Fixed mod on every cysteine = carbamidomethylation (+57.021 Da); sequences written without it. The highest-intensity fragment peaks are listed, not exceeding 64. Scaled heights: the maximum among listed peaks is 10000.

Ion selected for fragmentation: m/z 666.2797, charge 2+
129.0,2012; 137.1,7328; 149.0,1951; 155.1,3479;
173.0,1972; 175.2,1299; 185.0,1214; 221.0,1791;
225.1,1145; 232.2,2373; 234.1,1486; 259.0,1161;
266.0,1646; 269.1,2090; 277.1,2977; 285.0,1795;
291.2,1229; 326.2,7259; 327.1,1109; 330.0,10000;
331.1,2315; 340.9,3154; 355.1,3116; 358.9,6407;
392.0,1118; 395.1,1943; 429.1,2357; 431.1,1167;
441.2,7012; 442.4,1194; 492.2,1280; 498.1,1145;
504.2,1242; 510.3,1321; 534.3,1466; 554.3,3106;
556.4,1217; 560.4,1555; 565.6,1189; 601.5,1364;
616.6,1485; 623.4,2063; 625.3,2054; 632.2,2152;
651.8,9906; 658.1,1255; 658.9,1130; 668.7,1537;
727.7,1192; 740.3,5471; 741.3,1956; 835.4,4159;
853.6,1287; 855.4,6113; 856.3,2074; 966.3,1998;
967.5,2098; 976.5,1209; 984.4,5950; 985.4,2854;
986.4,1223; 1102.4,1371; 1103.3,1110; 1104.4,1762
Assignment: EAM[Oxidation]EDGEIDGNK[Label:13C(6)15N(2)]
Confidence: near certain, 99%
Modifications: oxidation on M3 and a heavy SILAC label on K12 | Formula: C45[13C]6H82N12[15N]2O25S | Explained intensity: 42% | Cleavages seen: 8 of 11 | Neutral mass: 1330.545 Da | Stretches of unproven order: E1-M3, G6-E7
What each peak is:
155.1,y1
269.1,y2
326.2,y3
441.2,y4
554.3,y5
740.3,y7
855.4,y8
984.4,y9
137.1,y1-H2O
330.0,b3-H2O
173.0,a2
442.4,y4 isotope
741.3,y7 isotope
856.3,y8 isotope
985.4,y9 isotope

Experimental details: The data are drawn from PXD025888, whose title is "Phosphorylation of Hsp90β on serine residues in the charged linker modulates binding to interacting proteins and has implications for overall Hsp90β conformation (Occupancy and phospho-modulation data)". Sample species: Homo sapiens. For these measurements the instrument was Orbitrap Fusion. MS2 resolution: low (0.5 m/z tolerance).